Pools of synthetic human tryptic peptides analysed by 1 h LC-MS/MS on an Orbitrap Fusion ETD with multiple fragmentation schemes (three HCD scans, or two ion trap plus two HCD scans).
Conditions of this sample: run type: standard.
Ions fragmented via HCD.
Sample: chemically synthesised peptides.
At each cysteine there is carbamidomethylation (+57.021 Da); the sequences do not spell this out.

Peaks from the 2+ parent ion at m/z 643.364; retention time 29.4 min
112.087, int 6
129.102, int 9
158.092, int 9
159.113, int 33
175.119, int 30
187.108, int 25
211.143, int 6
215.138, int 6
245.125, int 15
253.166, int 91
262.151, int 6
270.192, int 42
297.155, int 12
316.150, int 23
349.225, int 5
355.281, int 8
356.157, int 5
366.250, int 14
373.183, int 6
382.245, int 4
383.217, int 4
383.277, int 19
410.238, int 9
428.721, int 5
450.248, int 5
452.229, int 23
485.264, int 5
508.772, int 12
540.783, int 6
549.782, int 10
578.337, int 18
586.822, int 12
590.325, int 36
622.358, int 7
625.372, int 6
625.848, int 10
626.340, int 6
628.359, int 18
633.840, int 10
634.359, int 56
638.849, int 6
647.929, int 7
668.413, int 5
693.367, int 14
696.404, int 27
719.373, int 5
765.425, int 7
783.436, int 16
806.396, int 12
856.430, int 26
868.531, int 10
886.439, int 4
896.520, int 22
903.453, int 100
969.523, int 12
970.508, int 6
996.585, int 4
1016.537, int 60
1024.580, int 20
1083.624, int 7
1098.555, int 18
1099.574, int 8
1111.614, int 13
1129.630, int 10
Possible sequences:
1. LRLPSESLQSR - 0.99
Theoretical neutral mass: 1284.7150 Da
Matched peaks:
m/z 112.087: immonium R-17
m/z 158.092: y1-17
m/z 175.119: y1
m/z 211.143: int LP
m/z 245.125: y2-17
m/z 253.166: b2-17
m/z 262.151: y2
m/z 270.192: b2
m/z 355.281: a3
m/z 366.250: b3-17
m/z 373.183: y3-17
m/z 383.217: b7-18^2
m/z 383.277: b3
m/z 452.229: y8^2
m/z 508.772: y9^2
m/z 586.822: y10^2
m/z 590.325: y5
m/z 634.359: precursor-18^2
m/z 668.413: a6
m/z 696.404: b6
m/z 719.373: y6
m/z 765.425: b7-18
m/z 783.436: b7
m/z 806.396: y7
m/z 868.531: a8
m/z 896.520: b8
m/z 903.453: y8
m/z 996.585: a9
m/z 1016.537: y9
m/z 1024.580: b9
m/z 1111.614: b10